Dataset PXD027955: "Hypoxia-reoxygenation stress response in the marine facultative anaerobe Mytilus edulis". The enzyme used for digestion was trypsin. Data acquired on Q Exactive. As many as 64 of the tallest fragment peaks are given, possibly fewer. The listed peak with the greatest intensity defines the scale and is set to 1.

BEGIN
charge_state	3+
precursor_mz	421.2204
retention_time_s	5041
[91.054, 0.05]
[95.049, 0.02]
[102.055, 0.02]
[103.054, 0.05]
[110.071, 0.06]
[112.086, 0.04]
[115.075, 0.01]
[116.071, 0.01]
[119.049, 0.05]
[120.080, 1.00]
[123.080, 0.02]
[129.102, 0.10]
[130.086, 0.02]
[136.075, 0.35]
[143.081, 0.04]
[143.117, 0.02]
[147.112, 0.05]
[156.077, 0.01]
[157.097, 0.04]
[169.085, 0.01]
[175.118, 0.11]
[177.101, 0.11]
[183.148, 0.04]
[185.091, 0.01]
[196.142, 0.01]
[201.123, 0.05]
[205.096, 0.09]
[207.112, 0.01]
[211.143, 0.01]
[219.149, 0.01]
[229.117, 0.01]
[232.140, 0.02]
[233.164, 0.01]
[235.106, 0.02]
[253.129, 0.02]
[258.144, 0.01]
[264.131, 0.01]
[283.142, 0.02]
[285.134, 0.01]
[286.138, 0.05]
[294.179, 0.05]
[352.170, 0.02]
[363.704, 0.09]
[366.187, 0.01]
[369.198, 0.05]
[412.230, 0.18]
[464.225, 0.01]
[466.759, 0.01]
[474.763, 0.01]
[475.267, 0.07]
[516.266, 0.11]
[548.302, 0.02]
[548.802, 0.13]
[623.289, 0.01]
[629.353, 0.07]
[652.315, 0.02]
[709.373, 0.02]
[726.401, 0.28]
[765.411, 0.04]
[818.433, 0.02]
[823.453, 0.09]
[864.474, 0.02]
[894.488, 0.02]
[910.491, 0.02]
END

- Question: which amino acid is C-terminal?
  Arginine (R)

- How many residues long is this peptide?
  Number of residues: 11.

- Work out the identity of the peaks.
  110.071,imm(H)
112.086,imm(R-NH3)
120.080,imm(F)
157.097,SP-CO internal
175.118,y1+
177.101,a2+
183.148,PL-CO internal
185.091,SP internal
205.096,b2+
207.112,FS-CO internal
211.143,PL internal
232.140,y2+
235.106,FS internal
285.134,FH internal
363.704,y6++
369.198,y3+
412.230,y7++
516.266,y4+
629.353,y5+
709.373,y6-NH3+
726.401,y6+
823.453,y7+
910.491,y8+

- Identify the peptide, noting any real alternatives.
  FGFSPPLFHGR (prob. 0.99)

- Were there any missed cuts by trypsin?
  No site was missed.